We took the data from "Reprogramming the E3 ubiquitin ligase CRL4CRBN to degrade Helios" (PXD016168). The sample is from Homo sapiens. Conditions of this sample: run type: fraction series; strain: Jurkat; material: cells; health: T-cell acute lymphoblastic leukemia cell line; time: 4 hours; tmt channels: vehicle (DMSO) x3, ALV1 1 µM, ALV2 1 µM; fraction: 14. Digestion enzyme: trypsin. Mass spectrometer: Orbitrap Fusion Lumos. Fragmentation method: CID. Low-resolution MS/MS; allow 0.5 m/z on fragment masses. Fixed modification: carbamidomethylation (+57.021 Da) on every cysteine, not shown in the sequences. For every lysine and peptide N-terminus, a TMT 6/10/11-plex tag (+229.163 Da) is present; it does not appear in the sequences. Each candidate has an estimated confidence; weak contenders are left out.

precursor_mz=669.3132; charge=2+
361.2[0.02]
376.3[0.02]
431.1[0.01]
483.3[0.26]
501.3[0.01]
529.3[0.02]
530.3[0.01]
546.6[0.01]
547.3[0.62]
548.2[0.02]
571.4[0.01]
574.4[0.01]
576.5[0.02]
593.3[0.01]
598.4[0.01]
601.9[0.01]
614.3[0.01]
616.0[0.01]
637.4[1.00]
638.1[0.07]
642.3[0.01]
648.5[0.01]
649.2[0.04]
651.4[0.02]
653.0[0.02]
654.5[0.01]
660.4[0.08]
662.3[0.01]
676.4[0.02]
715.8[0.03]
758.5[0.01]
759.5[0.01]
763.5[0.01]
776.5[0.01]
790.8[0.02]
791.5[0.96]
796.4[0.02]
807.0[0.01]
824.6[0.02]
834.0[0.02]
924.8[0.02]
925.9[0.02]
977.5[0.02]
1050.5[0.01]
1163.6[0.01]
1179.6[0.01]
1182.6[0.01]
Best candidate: MWEDPM[Oxidation]GAR - 98%
Chemical formula: C54[13C]4H89N14[15N]O17S2
Monoisotopic mass: 1336.6107 Da
Explained intensity: 47%
Backbone bonds with an ion: 3 of 8
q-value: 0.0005
Measured neutral mass: 1336.612 Da
Residues whose order the peaks leave open: D4-R9
Fragment matches: y7 at 791.5, y8 at 977.5, b3 at 676.4, y5 or b2 at 547.3, parent-H2O++ at 660.4